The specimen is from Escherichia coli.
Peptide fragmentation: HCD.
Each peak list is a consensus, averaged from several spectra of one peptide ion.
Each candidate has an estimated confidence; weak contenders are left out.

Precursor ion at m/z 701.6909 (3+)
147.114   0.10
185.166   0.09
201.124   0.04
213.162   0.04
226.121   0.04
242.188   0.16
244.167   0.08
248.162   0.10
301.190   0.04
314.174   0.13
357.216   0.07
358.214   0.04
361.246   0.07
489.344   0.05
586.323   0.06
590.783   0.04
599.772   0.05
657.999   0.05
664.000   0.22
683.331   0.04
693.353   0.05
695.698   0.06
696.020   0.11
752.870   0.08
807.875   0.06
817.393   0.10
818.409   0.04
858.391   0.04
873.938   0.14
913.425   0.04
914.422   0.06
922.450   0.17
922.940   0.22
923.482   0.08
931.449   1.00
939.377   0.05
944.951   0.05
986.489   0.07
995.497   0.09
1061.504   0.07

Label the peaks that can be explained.
147.114 → y1
248.162 → y2
361.246 → y3
489.344 → y4
752.870 → y13++
817.393 → y14++
873.938 → y15++
931.449 → y16++
995.497 → y17++
664.000 → y17+++
242.188 → b2
357.216 → b3
590.783 → b10++
807.875 → b14++
922.450 → y16-H2O++
922.940 → y16-NH3++
986.489 → y17-H2O++
695.698 → precursor-H2O+++
696.020 → precursor-NH3+++

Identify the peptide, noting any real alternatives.
LKDLETQSQDGTFEKLTK with a sodium ion in place of a proton (+21.982 Da) (unlocalised)
Match probability: 0.99